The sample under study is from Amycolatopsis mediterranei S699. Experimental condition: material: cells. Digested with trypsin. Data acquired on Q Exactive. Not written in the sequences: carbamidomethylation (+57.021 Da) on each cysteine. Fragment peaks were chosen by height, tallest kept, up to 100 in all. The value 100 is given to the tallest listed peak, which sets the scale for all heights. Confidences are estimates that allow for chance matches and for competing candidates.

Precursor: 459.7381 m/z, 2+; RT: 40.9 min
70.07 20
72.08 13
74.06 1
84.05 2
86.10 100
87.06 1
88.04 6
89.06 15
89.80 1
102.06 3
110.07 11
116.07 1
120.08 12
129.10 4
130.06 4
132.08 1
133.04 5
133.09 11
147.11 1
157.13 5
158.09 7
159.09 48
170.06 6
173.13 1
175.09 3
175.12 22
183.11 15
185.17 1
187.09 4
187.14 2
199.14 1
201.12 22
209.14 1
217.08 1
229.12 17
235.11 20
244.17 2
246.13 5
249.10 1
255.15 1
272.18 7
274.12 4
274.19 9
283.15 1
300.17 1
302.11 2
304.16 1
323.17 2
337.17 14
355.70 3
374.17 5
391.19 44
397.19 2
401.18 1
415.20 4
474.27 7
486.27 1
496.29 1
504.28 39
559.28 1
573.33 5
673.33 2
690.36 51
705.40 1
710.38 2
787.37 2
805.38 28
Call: LDWLSER
ID confidence: almost certain
Modifications: none; Elemental formula: C41H63N11O13; Precursor mass error: +1.1 ppm; Cleavages seen: 6 of 6; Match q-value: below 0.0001; Organism: Amycolatopsis mediterranei; Residues the ladder does not order: none
Fragment annotation:
* 84.05 = immonium E-H2O
* 86.10 = immonium L/I
* 88.04 = immonium D
* 102.06 = immonium E
* 158.09 = y1-NH3
* 159.09 = immonium W
* 175.12 = y1
* 201.12 = a2
* 217.08 = int SE
* 229.12 = b2
* 272.18 = int WL-CO
* 274.12 = int DW-CO
* 300.17 = int WL
* 302.11 = int DW
* 304.16 = y2
* 337.17 = y5-NH3^2+
* 374.17 = y3-NH3
* 391.19 = y3
* 397.19 = b3-H2O
* 415.20 = b3
* 486.27 = y4-H2O
* 504.28 = y4
* 673.33 = y5-NH3
* 690.36 = y5
* 787.37 = y6-H2O
* 805.38 = y6